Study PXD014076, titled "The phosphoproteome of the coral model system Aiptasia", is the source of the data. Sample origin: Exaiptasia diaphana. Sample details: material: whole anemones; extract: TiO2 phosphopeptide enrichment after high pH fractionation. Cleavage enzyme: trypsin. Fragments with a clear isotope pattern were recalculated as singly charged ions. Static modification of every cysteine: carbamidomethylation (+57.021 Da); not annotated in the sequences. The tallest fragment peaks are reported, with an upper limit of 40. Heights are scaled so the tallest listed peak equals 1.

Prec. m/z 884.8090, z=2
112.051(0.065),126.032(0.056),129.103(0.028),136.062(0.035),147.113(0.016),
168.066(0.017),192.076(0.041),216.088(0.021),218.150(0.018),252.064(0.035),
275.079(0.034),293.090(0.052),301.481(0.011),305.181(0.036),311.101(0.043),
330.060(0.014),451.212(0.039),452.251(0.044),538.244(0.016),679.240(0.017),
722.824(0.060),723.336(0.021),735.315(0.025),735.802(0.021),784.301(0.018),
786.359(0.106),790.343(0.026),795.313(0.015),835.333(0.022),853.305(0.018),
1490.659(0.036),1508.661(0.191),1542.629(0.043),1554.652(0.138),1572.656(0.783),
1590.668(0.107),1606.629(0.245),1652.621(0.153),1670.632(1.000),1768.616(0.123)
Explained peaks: 147.113 -> y1 +K | 218.150 -> y2 +A | 305.181 -> y3 +S | 452.251 -> y4 +F | 679.240 -> y11++ | 735.802 -> y12++ +L | 129.103 -> y1-H2O | 451.212 -> b4-H3PO4 | 1768.616 -> p
Top candidate: MS[Phospho]LHS[Phospho]HDSM[Oxidation]DFSAK
Assignment confidence: good
Modifications: phosphorylation on S2, phosphorylation on S5 and oxidation on M9
Chemical formula: C66H103N19O30P2S2
Calculated mass: 1767.6035 Da
Mass error: -0.0 ppm
Order not fixed by the main ion series: M1-S2, H4-D10